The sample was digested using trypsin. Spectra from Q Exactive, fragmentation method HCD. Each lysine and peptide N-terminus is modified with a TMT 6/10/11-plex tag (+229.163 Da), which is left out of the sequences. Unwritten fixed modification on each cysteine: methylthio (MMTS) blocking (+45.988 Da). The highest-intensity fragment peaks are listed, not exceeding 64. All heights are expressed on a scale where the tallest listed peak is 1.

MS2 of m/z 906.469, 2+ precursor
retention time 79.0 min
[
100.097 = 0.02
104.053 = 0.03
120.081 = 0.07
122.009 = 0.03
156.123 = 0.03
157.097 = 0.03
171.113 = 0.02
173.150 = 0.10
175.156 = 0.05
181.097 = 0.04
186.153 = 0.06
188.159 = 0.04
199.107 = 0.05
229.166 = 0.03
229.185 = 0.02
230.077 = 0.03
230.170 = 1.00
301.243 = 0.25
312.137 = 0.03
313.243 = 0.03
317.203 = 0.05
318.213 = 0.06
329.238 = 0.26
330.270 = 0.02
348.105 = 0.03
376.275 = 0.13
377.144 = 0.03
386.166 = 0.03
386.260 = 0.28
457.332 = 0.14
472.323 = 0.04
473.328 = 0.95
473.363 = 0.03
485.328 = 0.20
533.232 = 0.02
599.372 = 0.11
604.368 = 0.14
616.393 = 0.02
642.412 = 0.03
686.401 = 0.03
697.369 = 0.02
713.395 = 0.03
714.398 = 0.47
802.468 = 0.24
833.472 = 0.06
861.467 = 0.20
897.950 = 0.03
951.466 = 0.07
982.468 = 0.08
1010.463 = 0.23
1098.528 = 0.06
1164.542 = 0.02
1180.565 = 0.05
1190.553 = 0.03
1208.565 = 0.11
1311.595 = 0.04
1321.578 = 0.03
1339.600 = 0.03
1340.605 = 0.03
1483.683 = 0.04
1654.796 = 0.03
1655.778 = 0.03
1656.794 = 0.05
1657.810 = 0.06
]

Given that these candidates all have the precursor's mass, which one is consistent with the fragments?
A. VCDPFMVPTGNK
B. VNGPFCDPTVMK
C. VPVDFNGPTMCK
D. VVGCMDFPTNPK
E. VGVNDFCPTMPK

Answer E: VGVNDFCPTMPK.

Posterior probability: 99%
Peak identities: 376.275 y1, 473.328 y2, 604.368 y3, 802.468 y5, 951.466 y6, 1098.528 y7, 1483.683 y11, 329.238 b1, 386.260 b2, 485.328 b3, 599.372 b4, 714.398 b5, 861.467 b6, 1010.463 b7, 1208.565 b9, 1339.600 b10, 697.369 b5-NH3, 1190.553 b9-H2O, 301.243 a1, 457.332 a3, 686.401 a5, 833.472 a6, 982.468 a7, 1180.565 a9, 897.950 parent-NH3^2, 157.097 internal GV, 171.113 internal PT-CO, 181.097 internal PT-H2O, 199.107 internal PT, 230.077 internal ND, 348.105 internal CPT, 377.144 internal NDF, 386.166 internal GVND, 104.053 imm(M), 120.081 imm(F), 230.170 cleaved tag, 1340.605 b10 iso1